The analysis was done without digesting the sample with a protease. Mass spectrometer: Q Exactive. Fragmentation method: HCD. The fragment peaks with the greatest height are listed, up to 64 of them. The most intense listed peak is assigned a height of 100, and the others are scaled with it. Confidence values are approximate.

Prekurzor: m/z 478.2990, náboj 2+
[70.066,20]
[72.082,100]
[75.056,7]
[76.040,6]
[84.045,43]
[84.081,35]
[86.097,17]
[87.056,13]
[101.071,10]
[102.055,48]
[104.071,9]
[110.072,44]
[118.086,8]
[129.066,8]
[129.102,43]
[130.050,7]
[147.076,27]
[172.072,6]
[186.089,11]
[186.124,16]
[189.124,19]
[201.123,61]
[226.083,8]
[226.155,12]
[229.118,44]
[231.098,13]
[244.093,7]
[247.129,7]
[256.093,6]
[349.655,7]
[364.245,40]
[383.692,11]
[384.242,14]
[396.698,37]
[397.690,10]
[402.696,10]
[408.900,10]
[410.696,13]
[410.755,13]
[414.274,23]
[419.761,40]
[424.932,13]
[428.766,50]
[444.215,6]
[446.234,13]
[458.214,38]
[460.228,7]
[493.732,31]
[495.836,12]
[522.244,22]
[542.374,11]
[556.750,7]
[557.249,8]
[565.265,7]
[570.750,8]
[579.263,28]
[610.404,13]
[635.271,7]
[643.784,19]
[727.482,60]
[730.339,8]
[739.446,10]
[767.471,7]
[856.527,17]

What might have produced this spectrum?
VEGKKPKAV (prob. 99%)

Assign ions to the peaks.
y1 118.086 | y2 189.124 | y4 414.274 | y7 727.482 | y7^2 364.245 | y8 856.527 | y8^2 428.766 | b2 229.118 | b7 767.471 | b7^2 384.242 | b8^2 419.761 | b8-H2O^2 410.755 | a2 201.123 | internal-GK 186.124 | internal-KP 226.155 | Imm-P 70.066 | Imm-V 72.082 | Imm-E-H2O 84.045 | Imm-K-NH3 84.081 | Imm-E 102.055

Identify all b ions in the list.
b2, b7 and b8.

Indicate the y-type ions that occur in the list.
y1, y2, y4, y7 and y8.